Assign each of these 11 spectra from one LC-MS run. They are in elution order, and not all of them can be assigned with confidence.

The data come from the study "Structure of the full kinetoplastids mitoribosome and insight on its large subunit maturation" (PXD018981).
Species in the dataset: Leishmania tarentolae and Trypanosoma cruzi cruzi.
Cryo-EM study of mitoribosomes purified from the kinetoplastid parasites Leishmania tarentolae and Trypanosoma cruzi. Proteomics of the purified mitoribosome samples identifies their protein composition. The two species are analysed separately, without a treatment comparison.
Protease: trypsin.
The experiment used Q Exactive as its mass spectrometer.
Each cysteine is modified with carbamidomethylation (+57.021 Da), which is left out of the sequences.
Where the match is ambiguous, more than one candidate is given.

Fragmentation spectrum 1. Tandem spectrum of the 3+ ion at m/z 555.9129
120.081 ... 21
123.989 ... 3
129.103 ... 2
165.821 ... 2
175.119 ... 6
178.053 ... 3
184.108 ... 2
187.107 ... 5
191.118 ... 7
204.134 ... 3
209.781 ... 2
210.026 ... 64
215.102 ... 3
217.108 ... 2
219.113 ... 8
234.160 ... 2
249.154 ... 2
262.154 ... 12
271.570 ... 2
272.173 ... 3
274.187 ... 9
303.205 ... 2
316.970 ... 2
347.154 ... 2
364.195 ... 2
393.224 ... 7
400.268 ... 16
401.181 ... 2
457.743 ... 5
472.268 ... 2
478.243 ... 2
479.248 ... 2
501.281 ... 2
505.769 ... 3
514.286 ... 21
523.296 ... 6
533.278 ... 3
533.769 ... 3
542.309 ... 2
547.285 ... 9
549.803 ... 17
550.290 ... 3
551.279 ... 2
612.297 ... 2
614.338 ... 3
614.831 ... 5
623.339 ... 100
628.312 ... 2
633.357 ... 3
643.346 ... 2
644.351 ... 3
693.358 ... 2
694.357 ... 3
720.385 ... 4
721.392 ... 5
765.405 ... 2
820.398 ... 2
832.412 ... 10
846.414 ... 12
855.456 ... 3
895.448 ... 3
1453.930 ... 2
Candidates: unidentified

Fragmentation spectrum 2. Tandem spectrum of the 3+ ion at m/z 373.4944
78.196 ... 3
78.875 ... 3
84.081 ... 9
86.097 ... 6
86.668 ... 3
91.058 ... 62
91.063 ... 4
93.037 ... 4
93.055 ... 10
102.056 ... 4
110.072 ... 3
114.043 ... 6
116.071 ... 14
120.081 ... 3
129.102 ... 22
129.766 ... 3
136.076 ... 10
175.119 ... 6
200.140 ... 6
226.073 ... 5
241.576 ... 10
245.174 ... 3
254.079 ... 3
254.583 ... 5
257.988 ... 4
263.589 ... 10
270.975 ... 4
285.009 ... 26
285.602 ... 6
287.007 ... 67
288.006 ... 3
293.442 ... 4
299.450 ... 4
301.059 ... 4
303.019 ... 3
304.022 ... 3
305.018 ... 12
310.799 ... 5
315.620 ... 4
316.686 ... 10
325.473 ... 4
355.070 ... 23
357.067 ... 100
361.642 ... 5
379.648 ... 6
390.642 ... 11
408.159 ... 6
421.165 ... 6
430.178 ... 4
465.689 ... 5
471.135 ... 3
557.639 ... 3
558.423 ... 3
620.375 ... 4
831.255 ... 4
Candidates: no peptide assigned

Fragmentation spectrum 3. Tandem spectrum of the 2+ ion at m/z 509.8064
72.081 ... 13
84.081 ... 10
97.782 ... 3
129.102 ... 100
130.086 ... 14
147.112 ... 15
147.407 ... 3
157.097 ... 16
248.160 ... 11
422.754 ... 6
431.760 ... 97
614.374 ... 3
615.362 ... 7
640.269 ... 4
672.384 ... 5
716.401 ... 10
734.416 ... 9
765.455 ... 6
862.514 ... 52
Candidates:
#1 GVPVRYVTK [0.90]
Monoisotopic mass: 1017.5971 Da; Error: +1.1 ppm; Stretches of unproven order: G1-V2, V4-Y6
Peaks accounted for: 72.081 -> imm V | 84.081 -> imm K-NH3 | 129.102 -> a2 | 130.086 -> y1-NH3 | 147.112 -> y1 | 157.097 -> b2 | 248.160 -> y2 | 422.754 -> y7-H2O^2 | 431.760 -> y7^2 | 615.362 -> internal PVRYV | 672.384 -> b6 | 765.455 -> y6 | 862.514 -> y7

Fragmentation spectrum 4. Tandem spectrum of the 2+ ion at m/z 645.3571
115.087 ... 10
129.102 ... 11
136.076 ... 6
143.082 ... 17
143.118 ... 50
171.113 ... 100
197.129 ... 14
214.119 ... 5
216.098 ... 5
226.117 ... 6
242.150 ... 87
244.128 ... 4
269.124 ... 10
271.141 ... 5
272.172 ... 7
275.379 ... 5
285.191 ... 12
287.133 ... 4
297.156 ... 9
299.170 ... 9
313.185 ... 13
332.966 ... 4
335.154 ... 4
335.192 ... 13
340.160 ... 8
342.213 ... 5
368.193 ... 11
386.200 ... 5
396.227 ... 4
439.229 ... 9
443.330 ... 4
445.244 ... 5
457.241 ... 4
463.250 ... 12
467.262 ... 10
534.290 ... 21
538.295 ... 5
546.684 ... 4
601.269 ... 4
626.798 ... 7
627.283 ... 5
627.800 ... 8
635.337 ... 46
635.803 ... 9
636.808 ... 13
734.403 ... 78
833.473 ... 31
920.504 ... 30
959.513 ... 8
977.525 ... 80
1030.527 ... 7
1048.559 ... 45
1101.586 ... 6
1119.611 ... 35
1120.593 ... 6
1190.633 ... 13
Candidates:
#1 VAAASSVGMKGRR [0.45]
#2 something else [0.55]
Peaks accounted for: 115.087 -> internal AA-CO | 143.082 -> internal AA | 143.118 -> a2 | 171.113 -> b2 | 214.119 -> internal AAA | 226.117 -> internal SVG-H2O | 242.150 -> b3 | 244.128 -> internal SVG | 285.191 -> a4 | 313.185 -> b4 | 959.513 -> b11 | 977.525 -> y9 | 1048.559 -> y10 | 1101.586 -> y11-H2O | 1119.611 -> y11 | 1190.633 -> y12

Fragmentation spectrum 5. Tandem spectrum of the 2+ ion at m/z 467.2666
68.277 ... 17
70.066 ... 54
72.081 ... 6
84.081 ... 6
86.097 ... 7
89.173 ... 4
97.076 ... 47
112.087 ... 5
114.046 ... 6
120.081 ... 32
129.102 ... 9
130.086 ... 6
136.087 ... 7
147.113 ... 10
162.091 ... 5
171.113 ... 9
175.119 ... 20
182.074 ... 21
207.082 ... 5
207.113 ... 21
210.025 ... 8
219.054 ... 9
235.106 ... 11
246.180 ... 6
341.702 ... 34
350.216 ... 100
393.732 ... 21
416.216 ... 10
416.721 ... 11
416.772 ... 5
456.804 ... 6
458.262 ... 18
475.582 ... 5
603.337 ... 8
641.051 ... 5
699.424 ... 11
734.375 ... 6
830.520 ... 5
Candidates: unassigned

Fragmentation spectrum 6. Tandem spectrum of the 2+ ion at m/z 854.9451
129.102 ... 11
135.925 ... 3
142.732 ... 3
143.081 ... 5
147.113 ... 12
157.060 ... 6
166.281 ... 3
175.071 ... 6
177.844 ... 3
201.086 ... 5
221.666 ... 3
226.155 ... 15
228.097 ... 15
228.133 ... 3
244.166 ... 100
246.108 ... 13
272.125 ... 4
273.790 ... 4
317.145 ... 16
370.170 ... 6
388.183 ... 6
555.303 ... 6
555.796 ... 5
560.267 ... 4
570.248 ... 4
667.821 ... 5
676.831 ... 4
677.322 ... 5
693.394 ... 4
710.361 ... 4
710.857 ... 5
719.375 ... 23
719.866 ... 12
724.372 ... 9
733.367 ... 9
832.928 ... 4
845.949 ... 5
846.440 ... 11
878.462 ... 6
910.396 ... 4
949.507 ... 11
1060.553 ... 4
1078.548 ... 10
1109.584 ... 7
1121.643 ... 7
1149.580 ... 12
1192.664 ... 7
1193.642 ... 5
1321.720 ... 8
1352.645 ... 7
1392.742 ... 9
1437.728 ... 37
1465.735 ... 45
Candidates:
#1 ALAADIKM[Oxidation]TEEYLPK [0.25]
#2 something else [0.75]
Peaks accounted for: 129.102 -> y1-H2O | 143.081 -> internal AA | 147.113 -> y1 | 226.155 -> y2-H2O | 244.166 -> y2 | 555.303 -> b6 | 667.821 -> b12-H2O^2 | 676.831 -> b12^2 | 724.372 -> b13-H2O^2 | 733.367 -> b13^2 | 845.949 -> precursor-H2O^2 | 846.440 -> precursor-NH3^2 | 1060.553 -> b10 | 1352.645 -> b12 | 1437.728 -> a13 | 1465.735 -> b13

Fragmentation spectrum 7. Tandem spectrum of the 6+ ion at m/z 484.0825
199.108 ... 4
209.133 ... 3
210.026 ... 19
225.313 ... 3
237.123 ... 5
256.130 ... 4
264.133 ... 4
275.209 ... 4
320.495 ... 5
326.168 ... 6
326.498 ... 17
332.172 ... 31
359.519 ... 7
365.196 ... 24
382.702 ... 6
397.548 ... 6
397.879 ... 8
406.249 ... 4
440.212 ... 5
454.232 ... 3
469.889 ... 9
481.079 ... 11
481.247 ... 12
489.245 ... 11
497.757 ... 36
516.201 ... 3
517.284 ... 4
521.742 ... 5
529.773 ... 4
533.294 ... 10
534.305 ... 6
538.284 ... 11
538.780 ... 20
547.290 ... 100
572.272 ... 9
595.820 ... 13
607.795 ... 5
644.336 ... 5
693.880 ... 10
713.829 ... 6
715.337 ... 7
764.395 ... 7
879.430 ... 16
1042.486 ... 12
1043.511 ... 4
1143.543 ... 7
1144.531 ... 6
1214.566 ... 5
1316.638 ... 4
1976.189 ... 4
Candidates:
#1 RAPIMWAGVPYLLKCTYDEYISPR [0.40]
#2 something else [0.60]
Peaks accounted for: 382.702 -> y6^2 | 440.212 -> y7^2 | 481.079 -> precursor-H2O^6 | 481.247 -> precursor-NH3^6 | 521.742 -> y8^2 | 572.272 -> y9^2 | 764.395 -> y6 | 879.430 -> y7 | 1042.486 -> y8 | 1143.543 -> y9

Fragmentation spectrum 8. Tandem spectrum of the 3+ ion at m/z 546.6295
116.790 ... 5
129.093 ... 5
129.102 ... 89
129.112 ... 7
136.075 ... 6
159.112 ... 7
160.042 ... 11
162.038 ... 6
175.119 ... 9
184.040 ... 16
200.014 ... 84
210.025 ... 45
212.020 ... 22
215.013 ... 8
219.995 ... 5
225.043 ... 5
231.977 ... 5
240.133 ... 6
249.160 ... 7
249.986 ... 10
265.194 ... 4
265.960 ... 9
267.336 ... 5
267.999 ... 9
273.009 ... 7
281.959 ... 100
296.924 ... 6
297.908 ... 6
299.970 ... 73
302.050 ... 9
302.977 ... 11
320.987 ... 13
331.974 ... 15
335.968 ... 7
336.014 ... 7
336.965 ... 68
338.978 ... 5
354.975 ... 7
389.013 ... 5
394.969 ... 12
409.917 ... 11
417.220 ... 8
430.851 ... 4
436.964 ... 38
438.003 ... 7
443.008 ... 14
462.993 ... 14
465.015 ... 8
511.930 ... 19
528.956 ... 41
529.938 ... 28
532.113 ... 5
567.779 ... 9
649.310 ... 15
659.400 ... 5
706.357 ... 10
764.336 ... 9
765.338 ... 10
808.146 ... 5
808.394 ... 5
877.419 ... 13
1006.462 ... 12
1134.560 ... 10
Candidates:
#1 VKYLKELDTMNQR [0.90]
Monoisotopic mass: 1636.8607 Da; Error: +3.7 ppm; Stretches of unproven order: V1-L4, T9-M10, N11-Q12
Peaks accounted for: 136.075 -> imm Y | 175.119 -> y1 | 417.220 -> y3 | 567.779 -> y9^2 | 649.310 -> y5 | 764.336 -> y6 | 877.419 -> y7 | 1006.462 -> y8 | 1134.560 -> y9

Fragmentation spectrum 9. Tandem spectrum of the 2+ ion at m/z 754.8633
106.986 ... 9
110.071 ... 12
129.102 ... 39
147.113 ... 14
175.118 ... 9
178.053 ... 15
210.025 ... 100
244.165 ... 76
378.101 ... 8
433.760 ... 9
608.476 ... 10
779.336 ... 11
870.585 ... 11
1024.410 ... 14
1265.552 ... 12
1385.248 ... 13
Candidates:
#1 KGDEYWMNLQPK [0.90]
Monoisotopic mass: 1507.7129 Da; Error: -0.6 ppm; Stretches of unproven order: K1-W6, M7-N8, L9-Q10
Peaks accounted for: 129.102 -> y1-H2O | 147.113 -> y1 | 244.165 -> y2 | 779.336 -> b6 | 1024.410 -> b8 | 1265.552 -> b10

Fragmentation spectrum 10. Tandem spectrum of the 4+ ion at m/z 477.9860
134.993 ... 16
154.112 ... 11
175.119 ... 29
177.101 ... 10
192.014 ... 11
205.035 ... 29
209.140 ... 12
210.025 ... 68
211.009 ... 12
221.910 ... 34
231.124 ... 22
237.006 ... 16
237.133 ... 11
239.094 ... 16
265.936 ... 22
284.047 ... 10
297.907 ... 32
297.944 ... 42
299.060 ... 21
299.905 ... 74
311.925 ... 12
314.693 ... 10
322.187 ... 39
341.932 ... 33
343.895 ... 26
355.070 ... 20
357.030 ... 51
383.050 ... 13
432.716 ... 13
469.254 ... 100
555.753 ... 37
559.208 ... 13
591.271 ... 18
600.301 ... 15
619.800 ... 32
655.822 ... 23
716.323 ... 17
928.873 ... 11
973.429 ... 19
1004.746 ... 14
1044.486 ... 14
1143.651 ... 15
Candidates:
#1 KHVNDERIMDAMFFR [0.90]
Monoisotopic mass: 1907.9135 Da; Error: +0.8 ppm; Stretches of unproven order: K1-D10
Peaks accounted for: 175.119 -> y1 | 322.187 -> y2 | 469.254 -> y3 | 600.301 -> y4 | 619.800 -> b10^2

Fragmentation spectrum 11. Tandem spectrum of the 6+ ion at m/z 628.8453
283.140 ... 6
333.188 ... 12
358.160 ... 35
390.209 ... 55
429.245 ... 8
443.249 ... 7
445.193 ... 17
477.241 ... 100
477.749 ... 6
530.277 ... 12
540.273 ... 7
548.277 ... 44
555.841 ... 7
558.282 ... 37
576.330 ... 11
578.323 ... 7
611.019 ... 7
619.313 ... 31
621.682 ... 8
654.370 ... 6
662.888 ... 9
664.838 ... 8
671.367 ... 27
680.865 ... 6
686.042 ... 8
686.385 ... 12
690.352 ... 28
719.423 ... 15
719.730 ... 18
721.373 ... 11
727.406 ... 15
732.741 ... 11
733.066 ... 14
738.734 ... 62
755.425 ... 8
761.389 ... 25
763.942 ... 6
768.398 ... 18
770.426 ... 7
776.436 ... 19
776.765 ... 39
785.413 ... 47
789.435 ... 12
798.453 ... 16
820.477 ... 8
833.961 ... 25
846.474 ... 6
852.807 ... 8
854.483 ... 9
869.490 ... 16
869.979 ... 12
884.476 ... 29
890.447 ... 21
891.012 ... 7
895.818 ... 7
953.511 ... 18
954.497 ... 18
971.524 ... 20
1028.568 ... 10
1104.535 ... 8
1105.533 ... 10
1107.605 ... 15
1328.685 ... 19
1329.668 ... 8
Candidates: unknown